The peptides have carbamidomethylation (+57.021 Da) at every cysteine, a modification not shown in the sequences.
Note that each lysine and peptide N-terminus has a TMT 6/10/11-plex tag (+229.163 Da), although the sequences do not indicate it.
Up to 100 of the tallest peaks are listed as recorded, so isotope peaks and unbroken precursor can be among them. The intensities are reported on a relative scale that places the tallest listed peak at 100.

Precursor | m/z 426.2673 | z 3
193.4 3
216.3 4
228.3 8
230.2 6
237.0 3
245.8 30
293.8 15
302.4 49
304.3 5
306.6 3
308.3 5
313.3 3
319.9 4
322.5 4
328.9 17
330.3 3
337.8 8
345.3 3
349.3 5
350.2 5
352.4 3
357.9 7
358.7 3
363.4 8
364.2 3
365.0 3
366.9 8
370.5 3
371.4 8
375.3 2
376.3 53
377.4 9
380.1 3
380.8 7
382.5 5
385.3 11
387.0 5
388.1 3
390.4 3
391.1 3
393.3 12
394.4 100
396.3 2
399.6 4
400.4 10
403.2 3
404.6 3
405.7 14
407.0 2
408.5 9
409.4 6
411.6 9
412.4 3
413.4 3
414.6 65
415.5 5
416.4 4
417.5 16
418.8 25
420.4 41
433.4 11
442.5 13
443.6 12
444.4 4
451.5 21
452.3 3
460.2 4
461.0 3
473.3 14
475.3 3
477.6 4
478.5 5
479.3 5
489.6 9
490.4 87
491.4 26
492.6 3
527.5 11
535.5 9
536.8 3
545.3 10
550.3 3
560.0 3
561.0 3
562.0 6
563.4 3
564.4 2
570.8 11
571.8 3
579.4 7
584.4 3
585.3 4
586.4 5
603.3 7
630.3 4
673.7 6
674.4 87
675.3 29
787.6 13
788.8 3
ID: TLTELNK - confident
Modifications: only the fixed ones; Molecular formula: C51[13C]8H103N11[15N]2O17; Theoretical neutral mass: 1275.7804 Da; Precursor error: -0.3 ppm; Source protein: Synaptosomal-associated protein 23 (SNAP23, O00161); Protein positions: 72-78; Taxon: Homo sapiens; Observed mass: 1275.780 Da; Residues whose order the peaks leave open: T1-L2
Annotation: y2++ 245.8, y3++ 302.4, b4-H2O++ 328.9, y1 376.3, y1 isotope 377.4, b5-H2O++ 385.3, b5++ 394.4, y5-H2O++ 408.5, y5++ 417.5, precursor-H2O+++ 420.4, b6-H2O++ 442.5, b6++ 451.5, y2-NH3 473.3, y2 490.4, y2 isotope 491.4, b3 545.3, b4 674.4, b4 isotope 675.3, b5 787.6, b5 isotope 788.8

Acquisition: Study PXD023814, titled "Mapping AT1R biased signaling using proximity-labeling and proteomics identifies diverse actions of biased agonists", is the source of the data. The analysed material came from Homo sapiens. Sample details: material: cells (streptavidin-enriched proximity-labeled proteins); genotype: doxycycline-inducible AT1R-APEX overexpression; extract: biotin-streptavidin enrichment; method: TMT multiplexed labeling, Orbitrap. The proteins underwent trypsin digestion. Peptide fragmentation: CID. Expect fragment mass errors of up to 0.5 m/z.